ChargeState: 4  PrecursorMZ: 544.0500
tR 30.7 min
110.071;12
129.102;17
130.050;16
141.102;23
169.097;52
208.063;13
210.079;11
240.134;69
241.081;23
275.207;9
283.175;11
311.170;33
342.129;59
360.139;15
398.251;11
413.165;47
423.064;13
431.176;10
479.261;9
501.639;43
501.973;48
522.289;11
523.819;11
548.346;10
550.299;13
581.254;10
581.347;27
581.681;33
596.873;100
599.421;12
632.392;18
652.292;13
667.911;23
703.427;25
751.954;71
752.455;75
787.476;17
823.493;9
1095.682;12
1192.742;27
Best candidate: (+43.01)-SETAPAAPAAAPPAEKAPVKKK
Reliability: 90%
PTMs: carbamylation on the N-terminus
Formula: C96H161N27O30
Calculated monoisotopic mass: 2172.1903 Da
Precursor error: -8.9 ppm
Share of listed intensity explained: 65%
Cleavages seen: 10 of 21
Order not fixed by the main ion series: S1-A4, P5-A6, P13-A17, P18-K20
Fragment matches: 596.873: y11²⁺; 752.455: y15²⁺ iso1; 751.954: y15²⁺; 240.134: internal APA; 501.973: y15³⁺ iso1; 501.639: y15³⁺; 311.170: internal APAA; 581.681: y18³⁺ iso1; 1192.742: y11; 581.347: y18³⁺; 703.427: y14²⁺; 667.911: y13²⁺; 632.392: y12²⁺; 787.476: y16²⁺; 129.102: y1-H2O; 599.421: y5; 1095.682: y10; 398.251: y11³⁺; 548.346: y10²⁺; 479.261: internal PAAPAA; 275.207: y2

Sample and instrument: Sample: Homo sapiens. Cleaved with trypsin. Spectra were acquired by HCD fragmentation.